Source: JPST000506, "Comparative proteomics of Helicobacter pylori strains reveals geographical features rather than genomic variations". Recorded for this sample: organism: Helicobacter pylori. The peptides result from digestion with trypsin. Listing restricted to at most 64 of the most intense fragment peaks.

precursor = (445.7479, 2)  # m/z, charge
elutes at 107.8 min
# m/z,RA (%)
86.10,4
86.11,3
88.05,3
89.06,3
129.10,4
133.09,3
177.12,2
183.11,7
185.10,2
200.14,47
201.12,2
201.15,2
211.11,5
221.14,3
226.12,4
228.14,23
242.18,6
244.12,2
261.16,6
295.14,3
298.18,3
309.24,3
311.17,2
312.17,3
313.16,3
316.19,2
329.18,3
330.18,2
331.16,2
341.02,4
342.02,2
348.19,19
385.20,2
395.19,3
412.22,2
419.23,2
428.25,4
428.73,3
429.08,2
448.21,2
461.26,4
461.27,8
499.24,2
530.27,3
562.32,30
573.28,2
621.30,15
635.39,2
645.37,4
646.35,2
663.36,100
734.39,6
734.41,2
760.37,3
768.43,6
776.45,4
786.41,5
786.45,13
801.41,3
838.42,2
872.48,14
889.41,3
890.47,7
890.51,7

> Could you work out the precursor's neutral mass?
M = (m/z − 1.00728) × 2 = 889.481 Da.

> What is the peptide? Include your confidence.
NLTTISNK
Probability: 99%

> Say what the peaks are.
mz,ion
261.16,y2
348.19,y3
461.27,y4
562.32,y5
663.36,y6
776.45,y7
228.14,b2
329.18,b3
129.10,y1-H2O
330.18,y3-H2O
211.11,b2-NH3
311.17,b3-H2O
412.22,b4-H2O
200.14,a2
201.12,IS internal
86.10,L/I immonium

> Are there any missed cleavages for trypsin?
No site was missed.

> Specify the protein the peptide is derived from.
UDP-N-acetylglucosamine--N-acetylmuramyl-(pentapeptide) pyrophosphoryl-undecaprenol N-acetylglucosamine transferase (murG, A0A7K1P0R9, Helicobacter pylori), residues 326 to 333.